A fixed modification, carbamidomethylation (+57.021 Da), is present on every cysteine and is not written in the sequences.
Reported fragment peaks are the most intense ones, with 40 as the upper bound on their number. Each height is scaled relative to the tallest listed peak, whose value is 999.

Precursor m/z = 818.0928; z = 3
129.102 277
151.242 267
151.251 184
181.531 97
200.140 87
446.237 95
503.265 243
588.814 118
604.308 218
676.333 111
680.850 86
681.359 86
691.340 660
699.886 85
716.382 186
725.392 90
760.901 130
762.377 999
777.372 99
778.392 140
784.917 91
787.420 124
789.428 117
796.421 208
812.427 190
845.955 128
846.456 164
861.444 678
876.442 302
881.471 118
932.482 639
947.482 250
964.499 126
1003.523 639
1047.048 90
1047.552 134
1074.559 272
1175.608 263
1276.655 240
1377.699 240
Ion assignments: y4 446.237, y5 503.265, y6 604.308, y7 691.340, y8 762.377, y9 861.444, y10 932.482, y11 1003.523, y12 1074.559, y13 1175.608, y14 1276.655, y15 1377.699, y22++ 1047.048, b7 676.333, b8 777.372, b9 876.442, b10 947.482, b12++ 588.814, b16++ 760.901, b17++ 796.421, b18++ 845.955, b19++ 881.471, b14-NH3++ 681.359, b15-H2O++ 716.382, b17-H2O++ 787.420, prec-NH3+++ 812.427, AK internal 200.140, b18++ 13C 846.456, y22++ 13C 1047.552
ID: SGSKSTQTVAKTTTAAAVASTGPSSR (almost certain)
Chemical formula: C99H174N32O40; Explained intensity: 83%; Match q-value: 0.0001; From protein: Microtubule-associated protein 4 (MAP4, P27816); Measured neutral mass: 2451.257 Da

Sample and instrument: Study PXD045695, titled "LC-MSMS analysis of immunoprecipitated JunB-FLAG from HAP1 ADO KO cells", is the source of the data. Sample from Homo sapiens. Protease for the digest: trypsin. The spectra come from Orbitrap Eclipse, and fragmentation was by HCD.